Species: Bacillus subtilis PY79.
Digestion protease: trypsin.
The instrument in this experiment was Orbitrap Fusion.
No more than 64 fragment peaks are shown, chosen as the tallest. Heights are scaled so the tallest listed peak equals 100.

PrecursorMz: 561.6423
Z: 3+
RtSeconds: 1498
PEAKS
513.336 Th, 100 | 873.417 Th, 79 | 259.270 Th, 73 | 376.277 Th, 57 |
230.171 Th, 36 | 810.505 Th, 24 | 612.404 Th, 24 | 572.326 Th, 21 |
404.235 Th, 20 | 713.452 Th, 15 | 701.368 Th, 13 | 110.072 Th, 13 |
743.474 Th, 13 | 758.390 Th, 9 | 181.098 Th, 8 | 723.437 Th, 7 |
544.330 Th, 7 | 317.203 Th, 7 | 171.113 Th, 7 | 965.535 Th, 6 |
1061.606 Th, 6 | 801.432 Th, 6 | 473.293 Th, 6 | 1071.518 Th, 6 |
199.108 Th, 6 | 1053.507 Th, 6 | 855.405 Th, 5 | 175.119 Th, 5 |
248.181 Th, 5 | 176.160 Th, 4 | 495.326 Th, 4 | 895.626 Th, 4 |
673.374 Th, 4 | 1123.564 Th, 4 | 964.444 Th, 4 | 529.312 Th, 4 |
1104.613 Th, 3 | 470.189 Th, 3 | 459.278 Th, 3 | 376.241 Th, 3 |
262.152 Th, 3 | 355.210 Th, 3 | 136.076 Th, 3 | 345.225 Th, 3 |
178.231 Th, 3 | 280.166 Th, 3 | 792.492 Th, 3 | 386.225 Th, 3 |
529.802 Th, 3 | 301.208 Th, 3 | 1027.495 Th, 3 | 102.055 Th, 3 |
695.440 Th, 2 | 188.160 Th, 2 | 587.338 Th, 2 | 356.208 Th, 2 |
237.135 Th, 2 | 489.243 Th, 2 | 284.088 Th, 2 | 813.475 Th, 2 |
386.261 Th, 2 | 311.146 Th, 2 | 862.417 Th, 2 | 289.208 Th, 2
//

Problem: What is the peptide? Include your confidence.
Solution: (tmt)-SSPAEGDPTVHK(tmt) (very strong, 99%)

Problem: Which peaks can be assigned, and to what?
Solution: 376.277 y_1 | 513.336 y_2 | 612.404 y_3 | 713.452 y_4 | 810.505 y_5 | 317.203 b_1 | 404.235 b_2 | 572.326 b_4 | 701.368 b_5 | 758.390 b_6 | 873.417 b_7 | 1071.518 b_9 | 495.326 y_2-H2O | 695.440 y_4-H2O | 792.492 y_5-H2O | 965.535 y_7-NH3 | 386.225 b_2-H2O | 855.405 b_7-H2O | 1053.507 b_9-H2O | 289.208 a_1 | 376.241 a_2 | 473.293 a_3 | 544.330 a_4 | 673.374 a_5 | 171.113 PT-CO internal | 181.098 PT-H2O internal | 199.108 PT internal | 237.135 VH internal | 470.189 PAEGD internal | 102.055 imm E | 110.072 imm H | 230.171 whole tag

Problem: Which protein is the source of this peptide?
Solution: 2-oxoglutarate dehydrogenase E1 component (odhA, P23129), residues 918 to 929.

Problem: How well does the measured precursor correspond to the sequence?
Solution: Theory gives m/z 561.6420; the error is then +0.6 ppm.

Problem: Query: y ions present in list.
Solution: y1, y2, y3, y4 and y5.